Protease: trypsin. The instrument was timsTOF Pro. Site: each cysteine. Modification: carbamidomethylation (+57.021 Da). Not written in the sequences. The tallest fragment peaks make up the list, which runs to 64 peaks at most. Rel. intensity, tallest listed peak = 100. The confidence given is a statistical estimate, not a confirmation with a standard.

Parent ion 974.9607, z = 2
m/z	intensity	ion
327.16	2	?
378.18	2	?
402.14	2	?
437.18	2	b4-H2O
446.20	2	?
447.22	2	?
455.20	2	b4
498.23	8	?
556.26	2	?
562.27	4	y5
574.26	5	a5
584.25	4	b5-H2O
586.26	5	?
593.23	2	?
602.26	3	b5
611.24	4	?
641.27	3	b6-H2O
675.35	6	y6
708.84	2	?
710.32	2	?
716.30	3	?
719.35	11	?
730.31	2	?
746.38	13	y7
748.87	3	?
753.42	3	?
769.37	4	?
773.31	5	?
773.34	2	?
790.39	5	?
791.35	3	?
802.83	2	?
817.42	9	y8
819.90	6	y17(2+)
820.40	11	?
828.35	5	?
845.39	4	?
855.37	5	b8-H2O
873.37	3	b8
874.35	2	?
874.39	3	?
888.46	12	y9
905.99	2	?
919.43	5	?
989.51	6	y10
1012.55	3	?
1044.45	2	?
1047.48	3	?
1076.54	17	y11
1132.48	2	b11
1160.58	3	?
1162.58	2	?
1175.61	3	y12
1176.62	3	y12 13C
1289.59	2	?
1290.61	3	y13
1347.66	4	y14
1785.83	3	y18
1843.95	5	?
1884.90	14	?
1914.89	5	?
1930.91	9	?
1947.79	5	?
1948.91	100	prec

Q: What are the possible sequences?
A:
* YFGSFGDVSTAAAIM[+15.9949]GNPK (firm)

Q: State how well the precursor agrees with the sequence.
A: The computed m/z is 974.9591; the error is therefore +1.6 ppm.